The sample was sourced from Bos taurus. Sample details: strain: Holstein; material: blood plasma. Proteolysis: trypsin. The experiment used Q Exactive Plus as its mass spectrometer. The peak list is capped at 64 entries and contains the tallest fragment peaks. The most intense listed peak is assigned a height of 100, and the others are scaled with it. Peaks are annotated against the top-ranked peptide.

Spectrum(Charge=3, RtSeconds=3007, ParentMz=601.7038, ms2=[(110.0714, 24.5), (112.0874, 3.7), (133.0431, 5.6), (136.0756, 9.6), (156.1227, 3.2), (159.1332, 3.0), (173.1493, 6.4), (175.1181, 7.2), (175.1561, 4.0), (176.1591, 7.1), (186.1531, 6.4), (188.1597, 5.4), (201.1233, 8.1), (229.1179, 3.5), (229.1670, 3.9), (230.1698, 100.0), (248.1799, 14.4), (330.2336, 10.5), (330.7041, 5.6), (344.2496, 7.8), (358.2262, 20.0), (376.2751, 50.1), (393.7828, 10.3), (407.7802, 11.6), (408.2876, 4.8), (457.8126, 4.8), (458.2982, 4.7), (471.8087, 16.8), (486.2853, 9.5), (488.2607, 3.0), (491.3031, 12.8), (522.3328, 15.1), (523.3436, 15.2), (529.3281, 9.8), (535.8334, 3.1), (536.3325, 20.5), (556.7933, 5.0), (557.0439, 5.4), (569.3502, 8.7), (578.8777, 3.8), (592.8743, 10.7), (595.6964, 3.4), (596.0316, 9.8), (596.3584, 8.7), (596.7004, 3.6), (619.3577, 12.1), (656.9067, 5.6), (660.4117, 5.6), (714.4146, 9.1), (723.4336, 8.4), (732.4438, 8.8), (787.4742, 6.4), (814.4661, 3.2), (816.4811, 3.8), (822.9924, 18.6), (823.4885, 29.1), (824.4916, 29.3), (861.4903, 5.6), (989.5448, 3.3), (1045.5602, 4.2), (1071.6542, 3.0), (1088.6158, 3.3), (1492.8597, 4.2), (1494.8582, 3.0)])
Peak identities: 230.1698 (cleaved tag), 330.2336 (a1), 358.2262 (b1), 376.2751 (y1), 407.7802 (b3^2+), 471.8087 (b4^2+), 491.3031 (y2), 536.3325 (b5^2+), 592.8743 (b6^2+), 595.6964 (precursor-H2O^3+), 596.0316 (precursor-NH3^3+), 619.3577 (y3), 656.9067 (b7^2+), 714.4146 (b8^2+), 723.4336 (y8^2+), 732.4438 (y4), 861.4903 (y5), 989.5448 (y6), 1071.6542 (b5), 1088.6158 (y7)
Leading candidate: (tmt)-QK(tmt)VQELQDK(tmt) (confidence 99%)
Chemical formula: C71[13C]12H142N17[15N]3O23
Calculated mass: 1802.0870 Da
Intensity explained: 48%
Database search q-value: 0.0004
Source protein: Apolipoprotein A-I (APOA1, P15497)
Organism: Bos taurus
Observed mass: 1802.090 Da